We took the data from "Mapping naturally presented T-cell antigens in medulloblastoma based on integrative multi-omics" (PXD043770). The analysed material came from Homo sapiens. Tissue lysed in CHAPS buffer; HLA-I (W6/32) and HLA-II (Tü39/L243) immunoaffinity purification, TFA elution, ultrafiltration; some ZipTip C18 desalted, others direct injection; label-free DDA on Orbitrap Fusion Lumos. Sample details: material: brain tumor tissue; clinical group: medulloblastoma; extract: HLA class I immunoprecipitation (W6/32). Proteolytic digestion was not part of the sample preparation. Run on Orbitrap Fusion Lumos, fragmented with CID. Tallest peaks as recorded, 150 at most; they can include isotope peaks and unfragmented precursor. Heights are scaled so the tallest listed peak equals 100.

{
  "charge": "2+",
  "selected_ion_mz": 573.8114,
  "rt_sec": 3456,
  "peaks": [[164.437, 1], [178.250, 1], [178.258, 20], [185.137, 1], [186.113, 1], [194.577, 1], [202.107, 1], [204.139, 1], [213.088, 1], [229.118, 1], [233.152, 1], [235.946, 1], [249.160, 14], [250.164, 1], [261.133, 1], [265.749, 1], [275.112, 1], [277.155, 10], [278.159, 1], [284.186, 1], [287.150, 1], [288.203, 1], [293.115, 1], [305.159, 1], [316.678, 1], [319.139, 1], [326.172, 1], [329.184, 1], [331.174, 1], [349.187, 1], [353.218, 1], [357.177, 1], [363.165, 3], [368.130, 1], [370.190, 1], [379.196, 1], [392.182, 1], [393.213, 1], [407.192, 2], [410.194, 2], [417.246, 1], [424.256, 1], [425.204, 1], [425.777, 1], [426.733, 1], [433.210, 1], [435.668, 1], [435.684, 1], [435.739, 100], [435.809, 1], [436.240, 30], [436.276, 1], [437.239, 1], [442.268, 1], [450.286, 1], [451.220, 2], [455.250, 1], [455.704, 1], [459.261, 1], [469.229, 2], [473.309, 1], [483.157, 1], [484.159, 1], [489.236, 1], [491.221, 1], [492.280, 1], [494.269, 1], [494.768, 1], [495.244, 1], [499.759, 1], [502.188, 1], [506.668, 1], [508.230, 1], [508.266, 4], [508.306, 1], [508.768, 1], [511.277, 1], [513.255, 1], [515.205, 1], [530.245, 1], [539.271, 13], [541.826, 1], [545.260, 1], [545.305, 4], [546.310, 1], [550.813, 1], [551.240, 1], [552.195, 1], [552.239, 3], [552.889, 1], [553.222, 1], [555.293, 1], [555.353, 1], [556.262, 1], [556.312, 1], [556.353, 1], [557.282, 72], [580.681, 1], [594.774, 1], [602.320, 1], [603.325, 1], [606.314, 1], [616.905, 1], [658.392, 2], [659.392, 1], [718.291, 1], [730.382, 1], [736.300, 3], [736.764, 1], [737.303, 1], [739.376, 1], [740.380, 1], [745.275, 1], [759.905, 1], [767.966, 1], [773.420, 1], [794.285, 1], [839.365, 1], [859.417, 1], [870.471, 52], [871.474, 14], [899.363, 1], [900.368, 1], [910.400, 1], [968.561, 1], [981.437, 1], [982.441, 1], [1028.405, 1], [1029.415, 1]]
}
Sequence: YLPDIQERL
Conf.: very strong
Modified residues: none; Formula: C52H83N13O16; Calculated mass: 1145.6081 Da; Precursor error: +0.2 ppm; Share of listed intensity explained: 61%; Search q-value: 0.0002; Protein match: Protein DOP1A (DOP1A, Q5JWR5); Stretches of unproven order: none
Fragment assignments: 213.088 is internal PD, 229.118 is internal DI, 249.160 is a2, 250.164 is a2 13C, 277.155 is b2, 278.159 is b2 13C, 288.203 is y2, 326.172 is internal LPD, 357.177 is internal DIQ, 417.246 is y3, 426.733 is y7-H2O^2, 435.739 is y7^2, 436.240 is y7^2 13C, 489.236 is b4, 492.280 is y8^2, 508.266 is b8^2, 508.768 is b8^2 13C, 545.305 is y4, 546.310 is y4 13C, 602.320 is b5, 603.325 is b5 13C, 658.392 is y5, 659.392 is y5 13C, 730.382 is b6, 739.376 is internal PDIQER, 740.380 is internal PDIQER 13C, 773.420 is y6, 859.417 is b7, 870.471 is y7, 871.474 is y7 13C
Probable second peptide in the scan: GM[+15.9949]YDGPVYEV, charge 2, m/z 573.24; its peaks: 368.130 is b3, 410.194 is y3, 483.157 is b4, 606.314 is y5, 736.300 is b7, 899.363 is b8, 1028.405 is b9